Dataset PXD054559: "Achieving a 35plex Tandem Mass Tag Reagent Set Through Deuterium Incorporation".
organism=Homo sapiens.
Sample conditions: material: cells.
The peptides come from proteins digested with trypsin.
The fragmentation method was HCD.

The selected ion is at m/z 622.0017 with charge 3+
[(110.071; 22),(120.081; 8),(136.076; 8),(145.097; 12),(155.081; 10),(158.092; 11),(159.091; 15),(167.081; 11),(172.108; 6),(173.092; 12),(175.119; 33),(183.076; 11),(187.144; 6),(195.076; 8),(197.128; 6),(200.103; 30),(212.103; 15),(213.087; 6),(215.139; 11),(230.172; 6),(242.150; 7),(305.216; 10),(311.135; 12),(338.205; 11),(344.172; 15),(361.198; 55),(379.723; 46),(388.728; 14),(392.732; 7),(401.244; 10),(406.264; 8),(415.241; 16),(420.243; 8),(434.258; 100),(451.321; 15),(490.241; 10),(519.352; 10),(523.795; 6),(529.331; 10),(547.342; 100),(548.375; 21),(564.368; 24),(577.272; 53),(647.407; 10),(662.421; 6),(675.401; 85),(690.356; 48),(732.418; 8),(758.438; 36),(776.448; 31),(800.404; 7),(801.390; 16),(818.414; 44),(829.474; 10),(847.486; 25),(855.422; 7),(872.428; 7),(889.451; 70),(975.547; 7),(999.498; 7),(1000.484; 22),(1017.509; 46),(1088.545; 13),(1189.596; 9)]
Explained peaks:
145.10	internal TA-CO
155.08	internal TA-H2O
158.09	y1-NH3
159.09	W immonium
172.11	internal AQ-CO
173.09	internal TA
175.12	y1
200.10	internal AQ
242.15	internal LQ
305.22	tag ion
344.17	y2-NH3
361.20	y2
406.26	a1
434.26	b1
490.24	y3
519.35	a2
529.33	b2-H2O
547.34	b2
577.27	y4
647.41	a3
675.40	b3
690.36	y5
758.44	b4-H2O
776.45	b4
800.40	y6-H2O
801.39	y6-NH3
818.41	y6
829.47	b5-H2O
847.49	b5
872.43	y7-NH3
889.45	y7
975.55	b6
999.50	y8-H2O
1000.48	y8-NH3
1017.51	y8
1088.55	y9
1189.60	y10
Putative peptide: [TMTpro]-ELQTAQAQLSEWR
Match confidence: almost certain, 99%
Modifications: a TMTpro tag on the N-terminus; Theoretical neutral mass: 1862.9811 Da; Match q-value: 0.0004; From protein: Myosin-14 (MYH14, Q7Z406); Location: 1382-1394; Taxon: Homo sapiens; Stretches of unproven order: none